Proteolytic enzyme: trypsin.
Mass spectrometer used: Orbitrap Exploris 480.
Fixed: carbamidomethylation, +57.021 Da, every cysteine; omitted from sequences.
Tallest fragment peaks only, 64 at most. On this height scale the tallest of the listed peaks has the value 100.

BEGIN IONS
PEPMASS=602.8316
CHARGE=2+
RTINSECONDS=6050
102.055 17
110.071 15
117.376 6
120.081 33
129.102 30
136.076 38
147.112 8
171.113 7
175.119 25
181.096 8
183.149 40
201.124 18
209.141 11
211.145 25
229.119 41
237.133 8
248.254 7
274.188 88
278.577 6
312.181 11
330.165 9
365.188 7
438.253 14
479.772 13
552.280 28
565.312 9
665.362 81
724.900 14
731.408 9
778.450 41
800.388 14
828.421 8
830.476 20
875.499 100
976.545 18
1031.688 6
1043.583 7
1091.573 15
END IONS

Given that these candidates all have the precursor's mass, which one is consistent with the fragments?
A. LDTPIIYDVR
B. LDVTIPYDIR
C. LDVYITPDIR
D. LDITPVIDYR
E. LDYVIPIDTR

It's A: LDTPIIYDVR.

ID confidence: 99%
Peaks accounted for:
136.076	immonium Y
175.119	y1
183.149	int(PI-CO)
201.124	a2
211.145	int(PI)
229.119	b2
274.188	y2
330.165	b3
438.253	y7++
479.772	y8-H2O++
552.280	y4
665.362	y5
778.450	y6
875.499	y7
976.545	y8
1091.573	y9